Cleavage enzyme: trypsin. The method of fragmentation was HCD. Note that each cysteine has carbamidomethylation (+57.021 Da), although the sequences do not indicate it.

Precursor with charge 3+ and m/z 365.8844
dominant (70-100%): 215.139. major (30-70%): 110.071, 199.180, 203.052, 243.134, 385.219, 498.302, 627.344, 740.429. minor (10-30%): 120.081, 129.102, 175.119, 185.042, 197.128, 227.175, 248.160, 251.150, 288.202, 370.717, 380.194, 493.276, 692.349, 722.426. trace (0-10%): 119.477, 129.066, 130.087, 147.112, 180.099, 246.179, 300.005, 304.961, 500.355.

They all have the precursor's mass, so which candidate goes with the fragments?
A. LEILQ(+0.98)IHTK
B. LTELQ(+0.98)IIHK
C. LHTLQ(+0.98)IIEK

Answer: A
b and y ion matches: 8 for A, 2 for B and 2 for C.

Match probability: 0.99
Matched peaks:
110.071,immonium H
129.102,y1-H2O
130.087,y1-NH3
147.112,y1
199.180,int(IL-CO)
215.139,a2
227.175,int(IL)
243.134,b2
248.160,y2
251.150,int(IH)
370.717,y6++
380.194,int(Q(+0.98)IH)
385.219,y3
493.276,int(LQ(+0.98)IH)
498.302,y4
627.344,y5
740.429,y6